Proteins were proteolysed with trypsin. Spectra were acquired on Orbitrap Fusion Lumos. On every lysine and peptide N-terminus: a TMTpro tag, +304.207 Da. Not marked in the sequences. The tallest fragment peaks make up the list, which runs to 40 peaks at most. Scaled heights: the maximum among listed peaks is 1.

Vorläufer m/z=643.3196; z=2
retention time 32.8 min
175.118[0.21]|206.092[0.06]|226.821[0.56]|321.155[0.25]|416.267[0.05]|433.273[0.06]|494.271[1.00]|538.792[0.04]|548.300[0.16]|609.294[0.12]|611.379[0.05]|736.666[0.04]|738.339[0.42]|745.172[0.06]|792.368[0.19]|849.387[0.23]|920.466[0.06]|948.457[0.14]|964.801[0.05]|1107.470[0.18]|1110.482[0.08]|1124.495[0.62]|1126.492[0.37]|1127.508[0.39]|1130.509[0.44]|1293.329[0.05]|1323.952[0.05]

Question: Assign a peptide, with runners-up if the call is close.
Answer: {"QDEDGVYR": "99%"}

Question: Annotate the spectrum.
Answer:
* 494.271 = y4
* 738.339 = y6
* 321.155 = y2-NH3
* 849.387 = b5
* 175.118 = y1
* 792.368 = b4
* 548.300 = b2
* 948.457 = b6
* 609.294 = y5
* 920.466 = a6
* 433.273 = b1

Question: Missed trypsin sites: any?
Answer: The peptide contains none.

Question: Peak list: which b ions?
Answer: b1, b2, b4, b5 and b6.

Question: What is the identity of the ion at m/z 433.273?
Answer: The peak at m/z 433.273 comes from b1, that is, the first residue (Q), charge 1+.

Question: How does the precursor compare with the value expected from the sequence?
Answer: The calculated m/z equals 643.3208; accordingly, the error equals -1.9 ppm.